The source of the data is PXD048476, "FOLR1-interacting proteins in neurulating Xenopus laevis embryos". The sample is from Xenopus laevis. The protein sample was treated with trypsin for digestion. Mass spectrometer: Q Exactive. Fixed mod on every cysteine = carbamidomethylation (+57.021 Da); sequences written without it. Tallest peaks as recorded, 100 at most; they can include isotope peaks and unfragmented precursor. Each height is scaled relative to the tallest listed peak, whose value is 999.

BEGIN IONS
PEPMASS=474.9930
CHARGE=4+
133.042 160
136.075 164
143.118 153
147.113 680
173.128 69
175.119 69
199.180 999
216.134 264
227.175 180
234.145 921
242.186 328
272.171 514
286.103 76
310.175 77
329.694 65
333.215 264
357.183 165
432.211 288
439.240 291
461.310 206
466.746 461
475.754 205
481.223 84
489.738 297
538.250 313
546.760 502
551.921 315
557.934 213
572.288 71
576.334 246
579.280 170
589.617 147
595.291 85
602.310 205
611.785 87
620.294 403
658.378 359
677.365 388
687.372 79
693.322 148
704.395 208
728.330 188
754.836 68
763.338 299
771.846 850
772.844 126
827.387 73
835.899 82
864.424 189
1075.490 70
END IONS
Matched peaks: 133.042 [immonium C(cam)]; 147.113 [y1]; 199.180 [a2]; 216.134 [y2-H2O]; 227.175 [b2]; 234.145 [y2]; 242.186 [IK internal]; 329.694 [b6++]; 333.215 [y3]; 432.211 [KSTD internal]; 461.310 [y4]; 481.223 [y8-NH3++]; 489.738 [y8++]; 538.250 [y9-NH3++]; 546.760 [y9++]; 576.334 [y5]; 595.291 [y15+++]; 611.785 [y10-NH3++]; 620.294 [y10++]; 658.378 [b6]; 687.372 [y6-NH3]; 704.395 [y6]; 728.330 [y12++]; 763.338 [y13-NH3++]; 771.846 [y13++]; 827.387 [y14-NH3++]; 835.899 [y14++]; 864.424 [y7]; 1075.490 [y9-NH3]
Candidate: IIKSTDFNNCQDKVSK
Certainty: 99%
Could also be: -
Elemental formula: C80H133N23O28S
Theoretical neutral mass: 1895.9411 Da
Error: +0.9 ppm
Matched intensity: 68%
Order taken from the database: T5-D6